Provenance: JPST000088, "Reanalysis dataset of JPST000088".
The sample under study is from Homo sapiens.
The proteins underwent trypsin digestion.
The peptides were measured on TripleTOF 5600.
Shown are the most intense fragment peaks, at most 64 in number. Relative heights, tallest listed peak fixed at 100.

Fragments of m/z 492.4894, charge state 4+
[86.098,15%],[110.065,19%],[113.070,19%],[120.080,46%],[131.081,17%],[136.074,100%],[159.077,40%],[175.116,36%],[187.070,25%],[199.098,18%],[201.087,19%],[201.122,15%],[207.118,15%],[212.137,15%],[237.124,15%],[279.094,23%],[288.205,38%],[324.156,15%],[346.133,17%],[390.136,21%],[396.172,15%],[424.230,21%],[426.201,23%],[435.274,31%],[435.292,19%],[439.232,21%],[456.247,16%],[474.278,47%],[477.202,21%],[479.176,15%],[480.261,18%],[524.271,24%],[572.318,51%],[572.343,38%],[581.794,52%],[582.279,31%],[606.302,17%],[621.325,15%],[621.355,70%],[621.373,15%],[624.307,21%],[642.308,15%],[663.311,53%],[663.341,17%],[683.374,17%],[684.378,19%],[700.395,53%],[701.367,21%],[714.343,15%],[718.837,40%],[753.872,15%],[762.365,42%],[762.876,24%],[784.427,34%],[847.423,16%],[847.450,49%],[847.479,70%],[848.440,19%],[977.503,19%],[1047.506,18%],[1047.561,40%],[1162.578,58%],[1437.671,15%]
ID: GTVGEPTYDAEFQHFLR
Estimated probability: 0.99
PTMs: none
Formula: C89H127N23O28
Error: +3.3 ppm
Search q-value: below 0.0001
From protein: Cytoplasmic dynein 1 heavy chain 1 (DYNC1H1, Q14204)
Protein positions: 3894-3910
Measured neutral mass: 1965.928 Da
Peak annotations:
| m/z | ion |
|---|---|
| 86.10 | immonium L/I |
| 120.08 | immonium F |
| 131.08 | a2+ |
| 136.07 | immonium Y |
| 159.08 | b2+ |
| 175.12 | y1+ |
| 187.07 | internal GE |
| 201.09 | internal AE |
| 201.12 | internal TV |
| 288.21 | y2+ |
| 424.23 | y6++ |
| 426.20 | b5-H2O+ |
| 435.27 | y3+ |
| 479.18 | internal YDAE |
| 524.27 | y8++ |
| 581.79 | y9++ |
| 624.31 | b7-H2O+ |
| 642.31 | b7+ |
| 663.31 | y10++ |
| 683.37 | y5-NH3+ |
| 700.40 | y5+ |
| 762.37 | y12++ |
| 847.45 | y6+ |
| 1162.58 | y9+ |